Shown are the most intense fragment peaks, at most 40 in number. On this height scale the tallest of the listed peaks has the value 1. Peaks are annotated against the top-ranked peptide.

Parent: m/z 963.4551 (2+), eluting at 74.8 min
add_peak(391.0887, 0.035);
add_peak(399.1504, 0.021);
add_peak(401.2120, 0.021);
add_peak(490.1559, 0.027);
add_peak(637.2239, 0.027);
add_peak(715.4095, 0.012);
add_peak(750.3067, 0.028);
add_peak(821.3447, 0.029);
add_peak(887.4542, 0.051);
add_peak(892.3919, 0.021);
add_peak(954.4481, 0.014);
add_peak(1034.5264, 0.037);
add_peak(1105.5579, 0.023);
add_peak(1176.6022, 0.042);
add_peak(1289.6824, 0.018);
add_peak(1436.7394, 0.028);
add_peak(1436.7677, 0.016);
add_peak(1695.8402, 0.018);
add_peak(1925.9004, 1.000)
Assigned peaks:
ion	m/z
y3 +PER	401.2120
y6 +VSK	715.4095
y8 +GD	887.4542
y9 +F	1034.5264
y10 +A	1105.5579
y11 +A	1176.6022
y12 +L	1289.6824
y13 +F	1436.7394
y15 +C[+57.0215]V	1695.8402
b3 +DDC[+57.0215]	391.0887
b4 +V	490.1559
b5 +F	637.2239
b6 +L	750.3067
b7 +A	821.3447
b8 +A	892.3919
parent-H2O 2+	954.4481
parent	1925.9004
Possible sequences: {"DDC[+57.0215]VFLAAFGDVSKPER": 0.99}
PTMs: carbamidomethylation on C3 | Formula: C84H128N22O28S | Calculated mass: 1924.8989 Da | Intensity explained: 97% | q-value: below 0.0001 | Neutral mass: 1924.896 Da

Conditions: Digest: trypsin. The spectra were recorded on timsTOF Pro.